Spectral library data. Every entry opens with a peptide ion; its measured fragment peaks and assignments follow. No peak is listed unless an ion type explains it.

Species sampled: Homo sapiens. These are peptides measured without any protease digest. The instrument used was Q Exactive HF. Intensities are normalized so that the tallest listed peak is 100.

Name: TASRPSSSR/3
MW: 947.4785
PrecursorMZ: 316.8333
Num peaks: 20
70.066 24 Imm-P
74.061 100 a1
112.088 9 Imm-R-NH3
145.098 79 a2
158.093 8 y1-NH3
159.077 3 int(AS)
173.093 14 b2
175.073 3 int(SS)
175.120 23 y1
185.093 5 int(PS)
244.142 7 y2-H2O
315.179 7 int(ASR)
349.184 4 y3
436.216 7 y4
515.259 5 y5-H2O
533.270 70 y5
758.391 3 y7-H2O
776.403 78 y7
829.431 7 y8-H2O
847.441 77 y8
Confidence in the match: 99%

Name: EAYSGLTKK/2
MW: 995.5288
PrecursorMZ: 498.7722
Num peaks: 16
84.045 15 Imm-E-H2O
84.081 46 Imm-K-NH3
86.097 62 Imm-L/I
102.056 17 a1
129.103 67 y1-H2O
130.087 16 y1-NH3
136.076 100 Imm-Y
147.113 32 y1
173.092 31 a2
183.077 17 b2-H2O
201.087 17 b2
275.208 11 y2
376.255 11 y3
546.362 40 y5
633.394 74 y6
796.458 45 y7
Confidence in the match: 99%

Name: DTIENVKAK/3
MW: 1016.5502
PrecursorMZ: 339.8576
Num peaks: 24
72.082 19 Imm-V
74.061 12 y1++
84.045 11 Imm-E-H2O
84.081 21 Imm-K-NH3
86.097 100 Imm-L/I
88.040 37 a1
102.055 8 Imm-E
129.102 49 y1-H2O
130.087 9 y1-NH3
147.113 9 y1
187.144 16 int(TI-CO)
189.087 39 a2
197.129 16 int(TI-H2O)
199.072 9 b2-H2O
200.140 8 y2-H2O
215.139 28 int(TI)
217.082 12 b2
218.150 12 y2
243.134 11 int(IE)
346.245 16 y3
445.313 11 y4
559.355 36 y5
670.387 6 y6-H2O
688.398 44 y6
Confidence in the match: 99%

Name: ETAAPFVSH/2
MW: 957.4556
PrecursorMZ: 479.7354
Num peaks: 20
70.066 31 Imm-P
72.081 8 Imm-V
74.061 6 Imm-T
102.056 12 a1
110.072 11 Imm-H
156.077 33 y1
203.103 11 a2
213.087 22 b2-H2O
225.099 16 y2-H2O
231.098 7 b2
243.109 55 y2
245.129 20 y4++
284.124 35 b3-H2O
302.135 9 b3
342.178 20 y3
344.198 11 int(PFV)
431.228 18 int(PFVS)
489.246 21 y4
568.289 7 y5-H2O
586.299 100 y5
Confidence in the match: 99%

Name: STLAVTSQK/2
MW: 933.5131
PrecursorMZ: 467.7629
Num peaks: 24
72.082 13 Imm-V
74.061 7 Imm-T
84.045 7 Imm-Q-NH3
84.081 37 Imm-K-NH3
86.097 100 Imm-L/I
129.103 44 y1-H2O
147.113 9 y1
157.134 10 int(LA-CO)
161.092 35 a2
171.077 17 b2-H2O
185.129 11 int(LA)
189.087 39 b2
201.124 13 int(VT)
216.098 7 int(SQ)
258.145 7 y2-NH3
275.171 6 y2
284.161 35 b3-H2O
302.172 9 b3
362.204 21 y3
373.208 7 b4
463.251 36 y4
562.320 45 y5
633.357 62 y6
746.442 32 y7
Confidence in the match: 99%

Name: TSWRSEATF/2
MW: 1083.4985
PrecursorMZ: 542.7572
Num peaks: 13
120.081 100 Imm-F
159.092 15 Imm-W
161.092 25 a2
166.086 84 y1
189.087 16 b2
267.134 28 y2
747.341 45 b6
790.381 16 a7
818.380 58 b7
891.430 21 a8
896.423 28 y7
901.417 20 b8-H2O
919.425 20 b8
Confidence in the match: 99%